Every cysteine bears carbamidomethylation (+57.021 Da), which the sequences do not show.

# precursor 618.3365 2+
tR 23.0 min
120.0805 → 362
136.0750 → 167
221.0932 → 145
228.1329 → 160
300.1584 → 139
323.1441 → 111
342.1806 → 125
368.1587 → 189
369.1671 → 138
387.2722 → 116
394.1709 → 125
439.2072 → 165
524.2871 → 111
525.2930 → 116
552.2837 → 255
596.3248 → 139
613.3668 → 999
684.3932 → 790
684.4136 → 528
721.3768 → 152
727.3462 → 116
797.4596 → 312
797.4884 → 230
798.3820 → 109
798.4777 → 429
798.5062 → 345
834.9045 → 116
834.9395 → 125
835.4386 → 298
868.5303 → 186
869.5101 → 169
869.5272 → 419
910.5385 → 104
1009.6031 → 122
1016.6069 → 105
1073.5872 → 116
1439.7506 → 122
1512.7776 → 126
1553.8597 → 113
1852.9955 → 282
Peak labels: immonium F = 120.0805 | immonium Y = 136.0750 | b2 = 221.0932 | b3 = 368.1587 | y3 = 387.2722 | a5 = 524.2871 | b5 = 552.2837 | y5 = 613.3668 | y6 = 684.4136 | y7 = 797.4884 | y8 = 868.5303
Peptide candidates: {"YGFAIAPELVR": "90%"}
Monoisotopic mass: 1234.6710 Da | Bonds covered: 6 of 10 | Precursor neutral mass: 1234.658 Da

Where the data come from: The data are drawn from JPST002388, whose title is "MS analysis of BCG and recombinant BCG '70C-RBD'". Recorded for this sample: organism: Mycobacterium bovis BCG; medium: Sauton medium; extract: SDS-PAGE gel band, in-gel trypsin digest. Enzyme: trypsin. For these measurements the instrument was TripleTOF 5600.